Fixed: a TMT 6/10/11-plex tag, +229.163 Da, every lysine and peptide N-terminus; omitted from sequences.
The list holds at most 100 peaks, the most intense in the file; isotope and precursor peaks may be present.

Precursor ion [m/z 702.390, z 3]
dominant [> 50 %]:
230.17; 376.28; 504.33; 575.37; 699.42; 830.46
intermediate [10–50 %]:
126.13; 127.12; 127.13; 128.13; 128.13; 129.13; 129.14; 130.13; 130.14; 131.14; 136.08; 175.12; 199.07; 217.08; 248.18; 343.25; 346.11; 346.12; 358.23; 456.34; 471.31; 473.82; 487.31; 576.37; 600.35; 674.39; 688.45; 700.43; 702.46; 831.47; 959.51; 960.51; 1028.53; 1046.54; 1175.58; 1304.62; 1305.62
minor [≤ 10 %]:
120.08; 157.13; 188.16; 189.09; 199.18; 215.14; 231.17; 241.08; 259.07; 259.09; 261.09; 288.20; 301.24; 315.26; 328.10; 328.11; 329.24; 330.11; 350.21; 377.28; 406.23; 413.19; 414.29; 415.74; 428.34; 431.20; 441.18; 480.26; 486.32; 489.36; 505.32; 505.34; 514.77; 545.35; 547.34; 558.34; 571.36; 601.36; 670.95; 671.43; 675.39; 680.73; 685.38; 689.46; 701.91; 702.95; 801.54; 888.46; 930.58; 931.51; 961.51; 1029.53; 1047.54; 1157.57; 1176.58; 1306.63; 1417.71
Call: QIEVMESEELIAQK - secure
Modified residues: only the fixed ones | Bond coverage: 13 of 13 | Protein's organism: Drosophila melanogaster | Measured neutral mass: 2104.148 Da | Residues whose order the peaks leave open: none
Peak annotations:
- tag reporter, 126.13
- tag reporter, 127.12
- tag reporter, 127.13
- tag reporter, 128.13
- tag reporter, 128.13
- tag reporter, 129.13
- tag reporter, 129.14
- tag reporter, 130.13
- tag reporter, 130.14
- tag reporter, 131.14
- int. ES-CO, 189.09
- int. ES-H2O, 199.07
- int. ES, 217.08
- whole tag, 230.17
- whole tag M+1, 231.17
- int. EE-H2O, 241.08
- int. EE, 259.09
- int. ME, 261.09
- int. ESE-H2O, 328.11
- int. ESE, 346.12
- b1+, 358.23
- y1+, 376.28
- y1+ M+1, 377.28
- b2+, 471.31
- y2-H2O+, 486.32
- y2-NH3+, 487.31
- y2+, 504.33
- y2+ M+1, 505.34
- y3-NH3+, 558.34
- y3+, 575.37
- y3+ M+1, 576.37
- b3+, 600.35
- b3+ M+1, 601.36
- y4-NH3+, 671.43
- y4+, 688.45
- y4+ M+1, 689.46
- b4+, 699.42
- b4+ M+1, 700.43
- y5+, 801.54
- b5+, 830.46
- b5+ M+1, 831.47
- y6+, 930.58
- a6+, 931.51
- b6+, 959.51
- b6+ M+1, 960.51
- b6+ M+2, 961.51
- b7-H2O+, 1028.53
- b7-H2O+ M+1, 1029.53
- b7+, 1046.54
- b7+ M+1, 1047.54
- b8-H2O+, 1157.57
- b8+, 1175.58
- b8+ M+1, 1176.58
- b9+, 1304.62
- b9+ M+1, 1305.62
- b9+ M+2, 1306.63
- b10+, 1417.71

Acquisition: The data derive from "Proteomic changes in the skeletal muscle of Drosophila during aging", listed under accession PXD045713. Taxonomy: Drosophila melanogaster. Sample details: run type: fraction series; strain: w1118; material: thorax (skeletal muscle), male; mixed conditions: age 1 week and 8 weeks; fraction: 7. The protease here was trypsin. Instrument used: Orbitrap Fusion. Fragmentation used: HCD.